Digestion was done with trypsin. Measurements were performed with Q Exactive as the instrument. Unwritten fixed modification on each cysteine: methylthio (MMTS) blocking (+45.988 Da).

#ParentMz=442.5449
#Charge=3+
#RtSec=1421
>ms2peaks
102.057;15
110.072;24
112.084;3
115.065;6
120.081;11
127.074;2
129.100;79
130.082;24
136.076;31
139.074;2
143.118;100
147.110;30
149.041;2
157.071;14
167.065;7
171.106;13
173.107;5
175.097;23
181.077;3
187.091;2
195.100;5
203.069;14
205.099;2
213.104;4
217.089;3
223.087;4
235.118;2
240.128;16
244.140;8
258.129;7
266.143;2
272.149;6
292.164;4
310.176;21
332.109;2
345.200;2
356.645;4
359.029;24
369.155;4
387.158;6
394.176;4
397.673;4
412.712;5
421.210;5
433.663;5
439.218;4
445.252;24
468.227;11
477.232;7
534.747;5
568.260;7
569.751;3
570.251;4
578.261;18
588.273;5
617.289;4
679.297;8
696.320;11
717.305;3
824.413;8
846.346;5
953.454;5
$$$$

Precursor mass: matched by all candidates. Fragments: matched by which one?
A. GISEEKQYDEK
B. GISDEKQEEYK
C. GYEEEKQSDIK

Candidate B. b and y ions matched to peaks: 4 for A, 11 for B and 1 for C.

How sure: firm
Interpreted peaks: 129.100 y1-H2O | 136.076 imm. Y | 143.118 a2 | 147.110 y1 | 292.164 y2-H2O | 310.176 y2 | 332.109 int SDE | 412.712 y6 2+ | 421.210 y3-H2O | 439.218 y3 | 468.227 y7-H2O 2+ | 477.232 y7 2+ | 534.747 y8 2+ | 568.260 y4 | 569.751 y9-NH3 2+ | 578.261 y9 2+ | 679.297 y5-NH3 | 696.320 y5 | 824.413 y6 | 953.454 y7